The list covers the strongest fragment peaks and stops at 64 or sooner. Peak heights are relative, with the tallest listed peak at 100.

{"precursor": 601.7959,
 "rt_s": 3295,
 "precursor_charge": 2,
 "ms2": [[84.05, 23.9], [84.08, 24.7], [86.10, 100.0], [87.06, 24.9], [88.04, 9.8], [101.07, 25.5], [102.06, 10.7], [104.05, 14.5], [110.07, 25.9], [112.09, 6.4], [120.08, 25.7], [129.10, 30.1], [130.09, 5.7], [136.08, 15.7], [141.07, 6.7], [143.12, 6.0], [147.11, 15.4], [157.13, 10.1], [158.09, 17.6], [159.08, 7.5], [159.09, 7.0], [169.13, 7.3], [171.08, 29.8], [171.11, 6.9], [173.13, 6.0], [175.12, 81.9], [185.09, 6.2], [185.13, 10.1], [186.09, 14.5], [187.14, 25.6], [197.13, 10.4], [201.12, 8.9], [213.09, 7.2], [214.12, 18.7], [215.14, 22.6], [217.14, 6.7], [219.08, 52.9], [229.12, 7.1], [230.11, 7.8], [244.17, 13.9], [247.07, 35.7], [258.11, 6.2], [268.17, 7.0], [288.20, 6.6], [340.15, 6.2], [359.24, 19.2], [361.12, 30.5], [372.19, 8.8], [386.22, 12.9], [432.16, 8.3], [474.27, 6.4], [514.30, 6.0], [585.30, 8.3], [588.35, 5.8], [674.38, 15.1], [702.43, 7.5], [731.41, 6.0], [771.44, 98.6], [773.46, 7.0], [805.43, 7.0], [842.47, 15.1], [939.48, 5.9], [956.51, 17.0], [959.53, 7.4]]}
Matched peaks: 86.10: imm. L/I, 87.06: imm. N, 88.04: a1, 104.05: imm. M, 112.09: imm. R-NH3, 157.13: internal AL-CO, 158.09: y1-NH3, 173.13: internal SL-CO, 175.12: y1, 185.09: internal PS, 185.13: internal AL, 186.09: internal NA, 201.12: internal SL, 219.08: a2, 229.12: internal LD, 247.07: b2, 288.20: y2, 359.24: y3, 361.12: b3, 386.22: y7^2, 432.16: b4, 474.27: y4, 674.38: y6, 771.44: y7, 842.47: y8, 939.48: y9-NH3, 956.51: y9
ID: DMNAPSLDALR
Confidence in the match: 99%
Modified residues: none
Error: +0.9 ppm
Intensity explained: 58%
Cleavages seen: 8 of 10
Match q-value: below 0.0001
Taxon: Myxococcus xanthus

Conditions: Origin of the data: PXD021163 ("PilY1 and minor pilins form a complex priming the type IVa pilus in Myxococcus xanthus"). Derived from Myxococcus xanthus DK 1622. Sample details: strain: DK1622 derivative. Digestion: trypsin. The spectra were recorded on Q Exactive.